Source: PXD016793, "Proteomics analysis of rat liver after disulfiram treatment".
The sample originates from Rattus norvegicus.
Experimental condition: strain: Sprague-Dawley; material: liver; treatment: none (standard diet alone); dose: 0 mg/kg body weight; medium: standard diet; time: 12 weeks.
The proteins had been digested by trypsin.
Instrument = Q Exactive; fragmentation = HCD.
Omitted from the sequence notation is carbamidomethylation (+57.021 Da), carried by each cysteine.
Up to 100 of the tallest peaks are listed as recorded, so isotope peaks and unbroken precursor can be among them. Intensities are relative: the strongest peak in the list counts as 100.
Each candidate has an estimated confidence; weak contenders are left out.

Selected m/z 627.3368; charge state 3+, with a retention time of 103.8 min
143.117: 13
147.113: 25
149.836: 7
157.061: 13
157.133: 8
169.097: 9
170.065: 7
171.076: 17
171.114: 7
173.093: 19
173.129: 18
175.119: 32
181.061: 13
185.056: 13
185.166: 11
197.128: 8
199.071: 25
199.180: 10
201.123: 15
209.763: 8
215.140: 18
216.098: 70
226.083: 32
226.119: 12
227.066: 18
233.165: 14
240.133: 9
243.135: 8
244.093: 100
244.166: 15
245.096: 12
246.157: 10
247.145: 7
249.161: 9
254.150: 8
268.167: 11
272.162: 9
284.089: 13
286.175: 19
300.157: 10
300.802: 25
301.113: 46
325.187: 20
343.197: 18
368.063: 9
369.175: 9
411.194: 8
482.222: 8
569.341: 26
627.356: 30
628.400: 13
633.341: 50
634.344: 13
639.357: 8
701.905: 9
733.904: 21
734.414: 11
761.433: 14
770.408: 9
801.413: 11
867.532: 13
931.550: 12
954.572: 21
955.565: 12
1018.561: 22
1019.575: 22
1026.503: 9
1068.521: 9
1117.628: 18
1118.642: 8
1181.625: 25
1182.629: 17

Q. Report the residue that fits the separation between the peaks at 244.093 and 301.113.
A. The gap equals 57.020 and corresponds to glycine (G), which has a residue mass of 57.021.

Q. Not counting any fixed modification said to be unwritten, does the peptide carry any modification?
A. Yes. What should be reported: oxidation on M15.

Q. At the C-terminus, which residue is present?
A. R, that is, arginine.

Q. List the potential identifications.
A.
  NEGITALYSGLKPTM[Oxidation]IR | confident

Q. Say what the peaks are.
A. [(143.12, "internal-GI-CO"), (171.11, "internal-GI"), (173.09, "internal-TA"), (175.12, "y1+"), (197.13, "internal-IT-H2O"), (215.14, "internal-IT"), (216.10, "a2+"), (226.08, "b2-H2O+"), (227.07, "b2-NH3+"), (244.09, "b2+"), (245.10, "b2+ 13C"), (254.15, "internal-GIT-H2O"), (268.17, "internal-ITA-H2O"), (272.16, "internal-GIT"), (284.09, "b3-NH3+"), (286.18, "internal-ITA"), (300.16, "internal-EGI"), (301.11, "b3+"), (343.20, "internal-GITA"), (569.34, "y5-CH4SO+"), (633.34, "y5+"), (634.34, "y5+ 13C"), (639.36, "y11-NH3++"), (701.91, "y13-CH4SO++"), (733.90, "y13++"), (761.43, "y6+"), (931.55, "y8+"), (954.57, "y9-CH4SO+"), (1018.56, "y9+"), (1117.63, "y10-CH4SO+"), (1181.63, "y10+"), (1182.63, "y10+ 13C")]

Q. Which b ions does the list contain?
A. b2 and b3.

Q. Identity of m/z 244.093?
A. The peak at m/z 244.093 is assigned to b2+, which represents the first 2 residues (NE), charge 1+.